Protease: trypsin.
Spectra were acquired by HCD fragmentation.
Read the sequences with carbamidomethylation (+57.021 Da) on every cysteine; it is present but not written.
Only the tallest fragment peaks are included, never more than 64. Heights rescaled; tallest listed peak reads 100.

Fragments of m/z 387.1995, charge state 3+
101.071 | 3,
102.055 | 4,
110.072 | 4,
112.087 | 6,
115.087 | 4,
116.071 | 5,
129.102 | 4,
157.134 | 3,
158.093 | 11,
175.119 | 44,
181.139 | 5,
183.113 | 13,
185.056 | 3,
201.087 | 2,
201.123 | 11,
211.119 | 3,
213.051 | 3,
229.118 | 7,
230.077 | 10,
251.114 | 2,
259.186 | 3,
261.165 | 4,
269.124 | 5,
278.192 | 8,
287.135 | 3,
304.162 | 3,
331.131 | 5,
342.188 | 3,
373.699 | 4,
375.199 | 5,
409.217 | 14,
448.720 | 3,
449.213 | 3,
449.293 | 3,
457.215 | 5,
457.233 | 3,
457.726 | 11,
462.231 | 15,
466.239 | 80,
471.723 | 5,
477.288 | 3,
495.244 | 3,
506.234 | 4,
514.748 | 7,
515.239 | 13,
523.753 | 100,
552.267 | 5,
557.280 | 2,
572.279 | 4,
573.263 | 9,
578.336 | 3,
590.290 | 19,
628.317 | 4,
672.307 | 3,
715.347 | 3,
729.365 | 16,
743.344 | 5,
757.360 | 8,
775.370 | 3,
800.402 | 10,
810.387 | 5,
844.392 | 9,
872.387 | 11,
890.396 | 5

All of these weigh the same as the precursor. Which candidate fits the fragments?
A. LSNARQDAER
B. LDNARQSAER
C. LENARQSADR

B - LDNARQSAER.

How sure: near certain, 99%
Assignments:
101.07,Q immonium
102.06,E immonium
112.09,R-NH3 immonium
158.09,y1-NH3
175.12,y1
201.09,int. AE
201.12,a2
229.12,b2
230.08,int. DN
287.14,y2-NH3
304.16,y2
342.19,int. NAR
373.70,y6++
375.20,y3
409.22,y7++
457.22,int. DNAR
457.23,y8-H2O++
457.73,y8-NH3++
462.23,y4
466.24,y8++
514.75,y9-H2O++
515.24,y9-NH3++
523.75,y9++
572.28,y5-H2O
573.26,y5-NH3
590.29,y5
729.37,y6-NH3
800.40,y7-NH3